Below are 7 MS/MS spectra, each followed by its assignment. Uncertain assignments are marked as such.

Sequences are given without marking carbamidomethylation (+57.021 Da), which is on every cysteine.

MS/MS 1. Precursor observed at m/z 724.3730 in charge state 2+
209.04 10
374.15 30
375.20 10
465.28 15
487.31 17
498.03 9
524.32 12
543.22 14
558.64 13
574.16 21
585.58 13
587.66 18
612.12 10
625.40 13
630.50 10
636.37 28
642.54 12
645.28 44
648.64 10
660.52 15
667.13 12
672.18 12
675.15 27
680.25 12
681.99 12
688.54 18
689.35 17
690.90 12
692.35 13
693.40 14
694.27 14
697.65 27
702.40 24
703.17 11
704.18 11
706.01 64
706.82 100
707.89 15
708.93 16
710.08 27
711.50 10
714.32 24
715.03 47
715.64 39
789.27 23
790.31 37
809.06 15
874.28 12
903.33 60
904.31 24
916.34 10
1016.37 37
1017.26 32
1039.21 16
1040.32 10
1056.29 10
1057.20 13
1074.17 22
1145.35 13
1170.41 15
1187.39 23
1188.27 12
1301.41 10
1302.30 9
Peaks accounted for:
374.15  y3+ +INK
574.16  y5+ +SI
675.15  y6+ +T
789.27  y7+ +N
903.33  y8+ +N
1016.37  y9+ +L
1145.35  y10+ +E
645.28  y12++ +SG
874.28  b9+
1187.39  b12+ +SII
1301.41  b13+ +N
1056.29  b11-H2O+
1170.41  b12-NH3+
715.03  parent-H2O++
375.20  y3+ M+1
904.31  y8+ M+1
1188.27  b12+ M+1
1302.30  b13+ M+1
Putative peptide: ASSGELNNTSIINK
Match probability: 99%
Not ruled out: none found
Modifications: none
Molecular formula: C59H102N18O24
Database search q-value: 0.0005

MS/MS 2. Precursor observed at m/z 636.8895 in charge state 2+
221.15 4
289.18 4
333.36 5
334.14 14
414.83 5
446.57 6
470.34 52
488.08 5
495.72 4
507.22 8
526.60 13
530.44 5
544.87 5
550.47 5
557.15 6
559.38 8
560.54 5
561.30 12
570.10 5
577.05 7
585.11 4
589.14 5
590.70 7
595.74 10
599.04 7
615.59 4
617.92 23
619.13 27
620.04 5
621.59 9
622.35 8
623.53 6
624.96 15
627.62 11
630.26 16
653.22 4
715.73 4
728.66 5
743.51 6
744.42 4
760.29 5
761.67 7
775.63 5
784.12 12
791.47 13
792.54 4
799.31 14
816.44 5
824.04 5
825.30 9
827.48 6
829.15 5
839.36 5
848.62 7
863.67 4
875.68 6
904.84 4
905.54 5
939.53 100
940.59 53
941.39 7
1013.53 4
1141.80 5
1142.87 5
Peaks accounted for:
559.38  y4+
630.26  y5+ +A
743.51  y6+ +I
939.53  y8+ +PV
470.34  y8++
221.15  b2+ +YG
334.14  b3+ +L
827.48  b8+
627.62  parent-H2O++
Putative peptide: YGLPVIAILWK
Match probability: 99%
Not ruled out: none found
Modifications: none
Molecular formula: C65H101N13O13
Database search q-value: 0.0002

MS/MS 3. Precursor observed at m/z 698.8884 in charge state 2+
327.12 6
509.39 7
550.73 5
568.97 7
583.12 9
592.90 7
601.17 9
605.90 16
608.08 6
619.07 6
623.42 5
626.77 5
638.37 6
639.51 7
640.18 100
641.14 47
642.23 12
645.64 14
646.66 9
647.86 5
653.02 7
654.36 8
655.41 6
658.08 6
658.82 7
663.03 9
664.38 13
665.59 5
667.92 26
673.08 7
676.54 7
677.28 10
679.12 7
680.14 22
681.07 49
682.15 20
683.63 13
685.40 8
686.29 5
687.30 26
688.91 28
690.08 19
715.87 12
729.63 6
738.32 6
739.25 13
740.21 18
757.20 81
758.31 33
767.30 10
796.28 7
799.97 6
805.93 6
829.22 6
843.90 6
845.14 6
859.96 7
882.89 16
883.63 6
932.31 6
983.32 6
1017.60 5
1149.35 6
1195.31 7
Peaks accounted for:
640.18  y7+
739.25  y8+ +V
796.28  y9+ +G
601.17  b6+
658.08  b7+ +G
757.20  b8+ +V
583.12  b6-H2O+
641.14  y7+ M+1
758.31  b8+ M+1
Putative peptide: SLAESLGVPPGLGLS
Match probability: 60%
Not ruled out: none of these - 40%

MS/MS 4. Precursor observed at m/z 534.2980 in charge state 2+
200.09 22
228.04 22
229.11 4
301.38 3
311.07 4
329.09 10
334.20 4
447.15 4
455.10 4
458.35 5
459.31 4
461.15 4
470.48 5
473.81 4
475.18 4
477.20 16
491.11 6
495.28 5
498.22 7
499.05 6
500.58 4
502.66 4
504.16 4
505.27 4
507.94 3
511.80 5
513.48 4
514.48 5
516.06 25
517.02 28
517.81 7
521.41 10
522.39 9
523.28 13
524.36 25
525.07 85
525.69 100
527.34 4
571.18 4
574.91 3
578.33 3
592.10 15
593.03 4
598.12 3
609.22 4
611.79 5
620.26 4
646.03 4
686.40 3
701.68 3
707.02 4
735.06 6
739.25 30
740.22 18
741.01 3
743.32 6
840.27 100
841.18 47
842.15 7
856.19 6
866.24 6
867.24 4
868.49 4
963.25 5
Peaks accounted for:
521.41  y4+
592.10  y5+ +A
739.25  y6+ +F
840.27  y7+ +T
477.20  y8++ +L
228.04  b2+ +NL
329.09  b3+ +T
504.16  y4-NH3+
311.07  b3-H2O+
200.09  a2+
525.07  parent-H2O++
593.03  y5+ M+1
740.22  y6+ M+1
841.18  y7+ M+1
Putative peptide: NLTFANFLK
Match probability: 99%
Not ruled out: none found
Modifications: none
Molecular formula: C51H78N12O13
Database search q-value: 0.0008

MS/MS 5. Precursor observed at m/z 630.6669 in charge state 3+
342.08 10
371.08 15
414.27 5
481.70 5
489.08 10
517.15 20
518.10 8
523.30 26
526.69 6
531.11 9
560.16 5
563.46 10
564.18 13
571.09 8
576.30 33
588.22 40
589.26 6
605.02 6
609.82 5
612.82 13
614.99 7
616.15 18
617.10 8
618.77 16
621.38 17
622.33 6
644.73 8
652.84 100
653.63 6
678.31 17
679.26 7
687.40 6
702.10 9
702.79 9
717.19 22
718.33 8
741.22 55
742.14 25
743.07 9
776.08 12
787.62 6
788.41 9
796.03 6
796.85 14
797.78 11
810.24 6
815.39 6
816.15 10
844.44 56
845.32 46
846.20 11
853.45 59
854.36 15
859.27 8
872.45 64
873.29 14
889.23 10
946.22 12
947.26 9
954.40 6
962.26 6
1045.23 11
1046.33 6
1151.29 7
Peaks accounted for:
517.15  y4+
616.15  y5+ +V
717.19  y6+ +T
845.32  y7+ +Q
796.85  y14++
853.45  y15++ +I
889.23  b8+
946.22  b9+ +G
1045.23  b10+ +V
523.30  b10++
687.40  b13++ +QTV
872.45  b16++ +EQI
371.08  y3-NH3+
844.44  y15-H2O++
678.31  b13-H2O++
518.10  y4+ M+1
617.10  y5+ M+1
718.33  y6+ M+1
846.20  y7+ M+1
947.26  b9+ M+1
1046.33  b10+ M+1
Putative peptide: AIIDDDVFGVQTVEQIK
Match probability: 99%
Not ruled out: none found
Modifications: none
Molecular formula: C84H136N20O29
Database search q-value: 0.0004

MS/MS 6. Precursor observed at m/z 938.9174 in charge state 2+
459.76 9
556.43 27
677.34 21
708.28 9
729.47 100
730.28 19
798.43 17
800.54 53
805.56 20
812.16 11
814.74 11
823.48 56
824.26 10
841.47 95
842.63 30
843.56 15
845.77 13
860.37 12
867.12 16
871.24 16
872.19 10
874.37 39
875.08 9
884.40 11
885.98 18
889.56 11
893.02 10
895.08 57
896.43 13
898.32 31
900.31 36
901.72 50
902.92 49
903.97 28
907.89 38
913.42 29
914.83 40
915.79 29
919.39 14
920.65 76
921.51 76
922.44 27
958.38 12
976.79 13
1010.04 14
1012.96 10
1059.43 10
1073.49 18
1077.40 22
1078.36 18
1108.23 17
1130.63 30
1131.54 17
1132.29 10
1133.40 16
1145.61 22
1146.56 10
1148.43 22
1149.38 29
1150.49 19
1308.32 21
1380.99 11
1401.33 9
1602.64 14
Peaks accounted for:
729.47  y6+
800.54  y7+ +A
871.24  y8+ +A
958.38  y9+ +S
1073.49  y10+ +D
919.39  b9+
1077.40  b11+ +SA
1148.43  b12+ +A
1602.64  b16+
1059.43  b11-H2O+
730.28  y6+ M+1
872.19  y8+ M+1
1078.36  b11+ M+1
Putative peptide: MVNSGDEADSAAPEVEQK
Match probability: 90%
Not ruled out: none found
Modifications: none
Molecular formula: C75H121N21O33S
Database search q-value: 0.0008

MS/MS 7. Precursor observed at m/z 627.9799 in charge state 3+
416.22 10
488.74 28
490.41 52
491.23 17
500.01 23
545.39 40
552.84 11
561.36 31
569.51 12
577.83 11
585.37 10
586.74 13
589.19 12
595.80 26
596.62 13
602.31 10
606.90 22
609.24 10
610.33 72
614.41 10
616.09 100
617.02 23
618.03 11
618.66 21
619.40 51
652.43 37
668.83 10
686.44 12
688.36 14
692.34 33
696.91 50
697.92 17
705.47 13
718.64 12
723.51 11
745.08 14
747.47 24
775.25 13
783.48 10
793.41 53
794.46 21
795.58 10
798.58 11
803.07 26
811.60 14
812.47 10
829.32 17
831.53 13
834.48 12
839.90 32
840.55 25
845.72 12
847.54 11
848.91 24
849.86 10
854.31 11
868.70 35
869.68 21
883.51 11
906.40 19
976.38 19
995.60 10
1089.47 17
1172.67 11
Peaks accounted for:
490.41  y4+
561.36  y5+ +A
692.34  y6+ +M
793.41  y7+ +T
906.40  y8+ +L
798.58  y14++
848.91  y15++ +T
829.32  b8+
976.38  b9+ +F
488.74  b9++
1089.47  b10+ +L
545.39  b10++
595.80  b11++ +T
696.91  b13++ +MA
747.47  b14++ +T
868.70  b16++ +EI
652.43  b12-H2O++
491.23  y4+ M+1
794.46  y7+ M+1
Putative peptide: NATNVEEAFLTMATEIK
Match probability: 99%
Not ruled out: none found
Modifications: none
Molecular formula: C81H132N20O29S
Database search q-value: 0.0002

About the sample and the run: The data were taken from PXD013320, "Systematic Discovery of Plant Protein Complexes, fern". Biological source: Ceratopteris richardii. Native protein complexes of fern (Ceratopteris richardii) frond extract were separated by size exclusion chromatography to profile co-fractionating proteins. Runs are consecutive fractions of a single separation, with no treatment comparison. Protease for the digest: trypsin. Instrument: Orbitrap Fusion. Expect fragment mass errors of up to 0.5 m/z.